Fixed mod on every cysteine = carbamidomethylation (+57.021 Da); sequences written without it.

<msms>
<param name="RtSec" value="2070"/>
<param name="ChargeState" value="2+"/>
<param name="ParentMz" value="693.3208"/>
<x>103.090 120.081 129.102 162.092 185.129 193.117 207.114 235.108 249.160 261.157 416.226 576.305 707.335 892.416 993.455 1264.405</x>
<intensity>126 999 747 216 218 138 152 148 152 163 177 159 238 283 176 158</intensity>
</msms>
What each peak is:
- 261.157: y2+ +NK
- 576.305: y5+ +SDL
- 707.335: y6+ +M
- 892.416: y8+ +GQ
- 993.455: y9+ +T
- 235.108: b2+ +FS
- 129.102: y1-H2O+
- 207.114: a2+
- 120.081: immonium F
Leading candidate: FSGTTGQMSDLNK
Conf.: 99%
PTMs: none
Monoisotopic mass: 1384.6293 Da
Matched intensity: 72%
Bond coverage: 6 of 12
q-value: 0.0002
Source protein: Phosphatidylinositol 4-kinase alpha (PI4KA, P42356)
Neutral mass: 1384.627 Da
Order not fixed by the main ion series: F1-S2, G3-T4, G6-Q7, S9-L11, N12-K13

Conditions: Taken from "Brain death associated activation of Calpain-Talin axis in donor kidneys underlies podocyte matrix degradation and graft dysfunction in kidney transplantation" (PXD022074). Sample from Homo sapiens. Sample details: run type: fraction series; material: kidney cortex biopsy, pooled; fraction: gel slice 05. The proteins had been digested by trypsin. Data acquired on Q Exactive HF.